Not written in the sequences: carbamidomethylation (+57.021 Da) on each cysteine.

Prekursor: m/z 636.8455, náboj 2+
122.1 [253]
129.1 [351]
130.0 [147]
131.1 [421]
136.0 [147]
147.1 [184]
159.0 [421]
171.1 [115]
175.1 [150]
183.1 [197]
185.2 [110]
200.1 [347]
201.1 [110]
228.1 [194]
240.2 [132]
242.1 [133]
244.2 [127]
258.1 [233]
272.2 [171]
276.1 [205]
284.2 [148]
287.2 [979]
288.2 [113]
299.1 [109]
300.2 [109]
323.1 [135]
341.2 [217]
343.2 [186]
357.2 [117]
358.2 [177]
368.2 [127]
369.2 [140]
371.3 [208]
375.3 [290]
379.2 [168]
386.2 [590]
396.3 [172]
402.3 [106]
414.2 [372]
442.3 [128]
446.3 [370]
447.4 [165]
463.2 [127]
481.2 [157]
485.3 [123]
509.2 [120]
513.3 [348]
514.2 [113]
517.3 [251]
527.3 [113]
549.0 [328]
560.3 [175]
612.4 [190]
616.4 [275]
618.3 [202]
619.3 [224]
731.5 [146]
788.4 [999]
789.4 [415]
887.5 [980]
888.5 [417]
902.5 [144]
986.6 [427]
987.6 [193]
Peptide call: SAQVVGDVAAVEK (confident)
Intensity explained: 55%
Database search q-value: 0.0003
Source protein: PROP1-like PPR domain-containing protein (TB927.1.2990, Q4GYS4)
Protein positions: 399-411
Organism: Trypanosoma brucei
Neutral mass: 1271.676 Da
Peak annotations: {"788.4": "y8", "887.5": "y9", "287.2": "b3", "386.2": "b4", "986.6": "y10", "131.1": "a2", "159.0": "b2", "888.5": "y9 isotope", "789.4": "y8 isotope", "446.3": "y4", "129.1": "y1-H2O", "375.3": "y3", "616.4": "y6", "517.3": "y5", "276.1": "y2", "987.6": "y10 isotope", "147.1": "y1", "358.2": "a4 or y3-NH3", "731.5": "y7", "369.2": "b4-NH3", "368.2": "b4-H2O", "485.3": "b5", "357.2": "y3-H2O or y7-H2O++"}

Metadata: The specimen is from Trypanosoma brucei. Experimental condition: strain: procyclic form 29-13; material: mitochondrial extract; extract: streptavidin pulldown of biotinylated proteins; genotype: RESC8-TurboID, RESC14 RNAi. Protein cleavage by trypsin. Which instrument and fragmentation? Orbitrap Fusion Lumos and HCD. The fragment scans are low resolution (about ±0.5 m/z).